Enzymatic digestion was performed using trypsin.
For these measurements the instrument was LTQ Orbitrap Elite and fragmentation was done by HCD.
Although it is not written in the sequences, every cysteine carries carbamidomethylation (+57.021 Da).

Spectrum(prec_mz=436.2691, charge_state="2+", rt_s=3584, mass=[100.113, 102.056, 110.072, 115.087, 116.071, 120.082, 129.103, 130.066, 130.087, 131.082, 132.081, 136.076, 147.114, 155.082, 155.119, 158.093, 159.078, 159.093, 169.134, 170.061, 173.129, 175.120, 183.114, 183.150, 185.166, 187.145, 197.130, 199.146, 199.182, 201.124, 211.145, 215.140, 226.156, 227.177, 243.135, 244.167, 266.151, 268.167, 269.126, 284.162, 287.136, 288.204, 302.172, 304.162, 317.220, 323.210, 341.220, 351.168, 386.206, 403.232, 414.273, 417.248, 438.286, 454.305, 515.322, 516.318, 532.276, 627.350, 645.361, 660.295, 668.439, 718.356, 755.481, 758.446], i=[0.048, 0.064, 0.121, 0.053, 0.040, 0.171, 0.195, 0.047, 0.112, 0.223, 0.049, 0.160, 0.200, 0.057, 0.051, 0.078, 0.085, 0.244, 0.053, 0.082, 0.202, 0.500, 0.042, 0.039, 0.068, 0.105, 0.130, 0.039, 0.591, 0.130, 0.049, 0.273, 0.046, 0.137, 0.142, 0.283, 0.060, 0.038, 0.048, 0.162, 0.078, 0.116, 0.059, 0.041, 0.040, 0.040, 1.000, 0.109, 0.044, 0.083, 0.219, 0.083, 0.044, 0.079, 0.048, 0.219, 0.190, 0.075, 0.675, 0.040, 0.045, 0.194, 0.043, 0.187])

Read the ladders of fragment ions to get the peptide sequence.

Charge 2+ and m/z 436.2691 put the neutral mass of the precursor at 870.524 Da.

y series, read from the C-terminus, starting from water plus a proton (19.018):
y1 175.120: +156.102 = R
y2 304.162: +129.042 = E
y3 403.232: +99.070 = V
y4 516.318: +113.086 = L/I
y5 645.361: +129.043 = E
y6 758.446: +113.085 = L/I
Taking the last y ion from MH+ leaves 113.08 = L/I

The peptide assignment is IIELVER, for which the calculated mass is 870.517 Da. The masses do not tell L from I, so that choice is not read from the ladders.

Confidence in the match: confident, 99%
Ions assigned: y5 = 645.361; a2 = 199.182; y1 = 175.120; y4 = 516.318; y6 = 758.446; b2 = 227.177; y3 = 403.232; y1-17 = 158.093; y2-17 = 287.136; y5-18 = 627.350; imm(E) = 102.056; y3-17 = 386.206; y2 = 304.162